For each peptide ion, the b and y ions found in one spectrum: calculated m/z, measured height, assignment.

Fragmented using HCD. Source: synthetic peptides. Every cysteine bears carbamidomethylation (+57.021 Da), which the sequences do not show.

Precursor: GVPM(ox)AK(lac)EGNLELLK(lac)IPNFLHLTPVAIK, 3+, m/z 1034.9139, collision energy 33
> 147.113 203 <y1>
> 157.097 78 <b2>
> 260.197 115 <y2>
> 331.234 113 <y3>
> 472.222 40 <b5>
> 527.355 200 <y5>
> 628.403 194 <y6>
> 672.339 64 <b6>
> 675.401 306 <y12(2+)>
> 731.943 49 <y13(2+)>
> 741.487 125 <y7>
> 878.546 203 <y8>
> 991.630 95 <y9>
> 1349.794 999 <y12>
> 1351.778 542 <y23(2+)>
> 1462.878 127 <y13>
> 1662.994 102 <y14>

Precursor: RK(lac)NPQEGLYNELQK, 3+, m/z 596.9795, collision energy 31
> 138.089 4 <y2(2+)>
> 147.113 159 <y1>
> 179.116 12 <b2(2+)>
> 236.137 46 <b3(2+)>
> 259.153 15 <y4(2+)>
> 275.171 91 <y2>
> 284.664 238 <b4(2+)>
> 348.693 54 <b5(2+)>
> 357.224 109 <b2>
> 388.255 80 <y3>
> 397.706 2 <y6(2+)>
> 413.214 103 <b6(2+)>
> 441.725 73 <b7(2+)>
> 471.267 999 <b3>
> 482.759 17 <y8(2+)>
> 498.267 21 <b8(2+)>
> 517.298 41 <y4>
> 631.341 282 <y5>
> 659.836 36 <y11(2+)>
> 696.379 228 <b5>
> 701.341 19 <b11(2+)>
> 794.404 449 <y6>
> 825.421 63 <b6>
> 882.443 227 <b7>
> 907.488 113 <y7>
> 964.510 269 <y8>
> 995.527 32 <b8>
> 1093.552 128 <y9>
> 1158.590 18 <b9>
> 1221.611 17 <y10>

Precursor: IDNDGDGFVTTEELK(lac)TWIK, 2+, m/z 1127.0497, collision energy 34
> 147.113 578 <y1>
> 229.118 306 <b2>
> 260.197 422 <y2>
> 446.276 464 <y3>
> 547.324 591 <y4>
> 747.440 423 <y5>
> 860.524 459 <y6>
> 1118.609 395 <y8>
> 1219.657 454 <y9>
> 1320.705 999 <y10>
> 1419.773 507 <y11>

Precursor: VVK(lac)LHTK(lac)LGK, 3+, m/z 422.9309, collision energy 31
> 147.113 999 <y1>
> 159.113 36 <y3(2+)>
> 199.144 155 <b2>
> 204.134 163 <y2>
> 317.218 66 <y3>
> 325.205 44 <b5(2+)>
> 375.729 25 <b6(2+)>
> 378.224 280 <y6(2+)>
> 434.766 46 <y7(2+)>
> 534.824 490 <y8(2+)>
> 584.358 253 <y9(2+)>
> 618.382 96 <y5>
> 755.441 102 <y6>
> 868.525 92 <y7>

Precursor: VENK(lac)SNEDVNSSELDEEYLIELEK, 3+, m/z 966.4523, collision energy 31
> 147.113 999 <y1>
> 229.118 321 <b2>
> 276.155 328 <y2>
> 343.161 360 <b3>
> 389.239 499 <y3>
> 454.260 26 <y7(2+)>
> 518.282 881 <y4>
> 543.277 555 <b4>
> 583.303 71 <y9(2+)>
> 630.309 270 <b5>
> 631.366 254 <y5>
> 688.302 85 <b12(2+)>
> 697.359 75 <y11(2+)>
> 744.450 204 <y6>
> 873.395 89 <b7>
> 907.513 226 <y7>
> 988.422 224 <b8>
> 1036.556 123 <y8>
> 1077.502 30 <y18(2+)>
> 1134.524 76 <y19(2+)>
> 1165.599 139 <y9>
> 1201.533 77 <b10>
> 1280.626 240 <y10>
> 1288.565 110 <b11>
> 1311.601 95 <b22(2+)>
> 1375.597 45 <b12>
> 1393.710 350 <y11>
> 1609.784 21 <y13>